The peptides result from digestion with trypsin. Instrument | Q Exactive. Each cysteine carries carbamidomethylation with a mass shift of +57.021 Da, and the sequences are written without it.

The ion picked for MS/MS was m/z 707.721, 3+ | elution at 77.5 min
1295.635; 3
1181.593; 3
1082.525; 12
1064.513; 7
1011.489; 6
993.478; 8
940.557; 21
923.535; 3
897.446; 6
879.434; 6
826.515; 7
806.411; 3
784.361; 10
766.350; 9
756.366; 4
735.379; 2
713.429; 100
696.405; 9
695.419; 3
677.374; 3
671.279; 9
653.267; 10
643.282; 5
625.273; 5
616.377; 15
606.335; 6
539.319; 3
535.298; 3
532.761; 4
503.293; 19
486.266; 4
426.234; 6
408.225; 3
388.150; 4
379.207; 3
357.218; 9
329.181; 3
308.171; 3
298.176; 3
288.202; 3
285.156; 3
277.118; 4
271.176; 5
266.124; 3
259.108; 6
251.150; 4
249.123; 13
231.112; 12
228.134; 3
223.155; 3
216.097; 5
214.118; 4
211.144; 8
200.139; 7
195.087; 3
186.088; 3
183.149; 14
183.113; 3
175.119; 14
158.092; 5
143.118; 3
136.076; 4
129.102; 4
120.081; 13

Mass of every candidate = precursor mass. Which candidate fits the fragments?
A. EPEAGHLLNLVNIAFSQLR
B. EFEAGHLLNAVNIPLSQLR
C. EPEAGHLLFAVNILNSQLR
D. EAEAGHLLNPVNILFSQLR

B
Matched b and y ions: 3 for A, 16 for B, 3 for C and 3 for D.

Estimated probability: 99%
What each peak is:
- 120.081: immonium F
- 158.092: y1-NH3
- 175.119: y1
- 183.149: internal-IP-CO
- 186.088: internal-NA
- 195.087: internal-GH
- 200.139: internal-LN-CO
- 211.144: internal-IP
- 214.118: internal-VN
- 216.097: internal-SQ
- 223.155: internal-HL-CO
- 228.134: internal-LN
- 249.123: a2
- 251.150: internal-HL
- 259.108: b2-H2O
- 266.124: internal-AGH
- 271.176: y2-NH3
- 277.118: b2
- 285.156: internal-NAV
- 288.202: y2
- 298.176: internal-PLS
- 308.171: internal-GHL
- 329.181: internal-LSQ
- 357.218: y6++
- 379.207: internal-AGHL
- 388.150: b3-H2O
- 426.234: internal-PLSQ
- 486.266: y4-NH3
- 503.293: y4
- 532.761: b10-H2O++
- 539.319: internal-PLSQL
- 616.377: y5
- 643.282: a6
- 653.267: b6-H2O
- 671.279: b6
- 695.419: y6-H2O
- 696.405: y6-NH3
- 713.429: y6
- 756.366: a7
- 766.350: b7-H2O
- 784.361: b7
- 826.515: y7
- 879.434: b8-H2O
- 897.446: b8
- 923.535: y8-NH3
- 940.557: y8
- 993.478: b9-H2O
- 1011.489: b9
- 1064.513: b10-H2O
- 1082.525: b10
- 1181.593: b11
- 1295.635: b12